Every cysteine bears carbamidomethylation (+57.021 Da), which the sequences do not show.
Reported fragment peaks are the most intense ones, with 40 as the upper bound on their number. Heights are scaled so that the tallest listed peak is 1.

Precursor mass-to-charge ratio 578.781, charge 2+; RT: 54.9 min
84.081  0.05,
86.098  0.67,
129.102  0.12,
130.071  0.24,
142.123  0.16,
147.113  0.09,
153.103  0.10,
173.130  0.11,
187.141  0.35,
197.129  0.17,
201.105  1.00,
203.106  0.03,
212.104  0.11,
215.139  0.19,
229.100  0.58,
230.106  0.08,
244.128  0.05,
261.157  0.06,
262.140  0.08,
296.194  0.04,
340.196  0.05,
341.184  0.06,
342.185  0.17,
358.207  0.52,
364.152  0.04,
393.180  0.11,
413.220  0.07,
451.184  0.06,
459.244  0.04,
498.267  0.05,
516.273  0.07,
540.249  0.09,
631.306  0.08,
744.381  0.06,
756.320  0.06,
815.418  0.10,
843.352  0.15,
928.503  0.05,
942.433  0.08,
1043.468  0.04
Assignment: ITVSSEFMDK
Estimated confidence: 99%
PTMs: none
Molecular formula: C50H81N11O18S
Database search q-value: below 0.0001
Measured neutral mass: 1155.547 Da
Peak identities: imm(K-NH3) at 84.081; imm(L/I) at 86.098; y1-H2O at 129.102; y1 at 147.113; a2 at 187.141; b2-H2O at 197.129; b2 at 215.139; y2-H2O at 244.128; y2 at 262.140; b3-H2O at 296.194; internal SEF at 364.152; y3 at 393.180; internal SSEF at 451.184; y4 at 540.249; y6 at 756.320; y7 at 843.352; y8 at 942.433; y9 at 1043.468

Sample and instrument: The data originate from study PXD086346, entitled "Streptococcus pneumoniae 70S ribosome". The sample under study is from Streptococcus pneumoniae TIGR4. Sample conditions: strain: TIGR4; material: purified 70S ribosome; genotype: wild type; extract: in-gel trypsin digest, three gel slices. Digestion of the proteins employed trypsin. The measurements were made on Q Exactive HF.